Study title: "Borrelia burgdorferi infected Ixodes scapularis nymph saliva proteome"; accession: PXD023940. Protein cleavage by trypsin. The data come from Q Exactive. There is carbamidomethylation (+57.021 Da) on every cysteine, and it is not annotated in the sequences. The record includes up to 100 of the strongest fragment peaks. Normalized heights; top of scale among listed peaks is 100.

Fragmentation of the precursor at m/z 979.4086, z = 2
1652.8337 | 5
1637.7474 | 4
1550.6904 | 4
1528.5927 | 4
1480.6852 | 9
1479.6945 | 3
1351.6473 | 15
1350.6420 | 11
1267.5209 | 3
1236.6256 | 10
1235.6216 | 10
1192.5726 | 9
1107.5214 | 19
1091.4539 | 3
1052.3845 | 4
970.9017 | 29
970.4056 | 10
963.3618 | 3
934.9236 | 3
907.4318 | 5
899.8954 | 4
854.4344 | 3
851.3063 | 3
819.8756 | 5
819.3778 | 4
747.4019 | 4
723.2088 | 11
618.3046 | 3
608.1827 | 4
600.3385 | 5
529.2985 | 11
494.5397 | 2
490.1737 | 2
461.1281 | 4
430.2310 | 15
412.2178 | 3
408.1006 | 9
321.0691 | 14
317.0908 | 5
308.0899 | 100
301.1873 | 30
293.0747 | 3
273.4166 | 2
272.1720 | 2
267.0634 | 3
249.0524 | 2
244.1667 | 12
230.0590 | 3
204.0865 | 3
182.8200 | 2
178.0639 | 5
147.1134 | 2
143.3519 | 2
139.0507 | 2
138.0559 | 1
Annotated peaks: 147.1134 (y1+ +K); 244.1667 (y2+ +P); 301.1873 (y3+ +G); 430.2310 (y4+ +E); 529.2985 (y5+ +V); 600.3385 (y6+ +A); 747.4019 (y7+ +F); 907.4318 (y8+ +C); 1107.5214 (y10+ +EA); 1235.6216 (y11+ +K); 618.3046 (y11++); 1350.6420 (y12+ +D); 1479.6945 (y13+ +E); 1637.7474 (y15+ +SA); 819.3778 (y15++); 321.0691 (b2+ +CC); 408.1006 (b3+ +S); 608.1827 (b5+ +AE); 723.2088 (b6+ +D); 851.3063 (b7+ +K); 1528.5927 (b13+); 412.2178 (y4-H2O+); 461.1281 (b4-H2O+); 293.0747 (a2+); 970.4056 (p-H2O++); 970.9017 (p-NH3++); 819.8756 (y15++ iso1); 1236.6256 (y11+ iso1); 1351.6473 (y12+ iso1)
Peptide candidates:
1. CCSAEDKEACFAVEGPK (99%)
Mods: only the fixed ones
Theoretical neutral mass: 1956.8016 Da
Mass error: +0.5 ppm
Bond coverage: 14 of 16
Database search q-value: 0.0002
Protein's organism: Oryctolagus cuniculus
Measured neutral mass: 1956.803 Da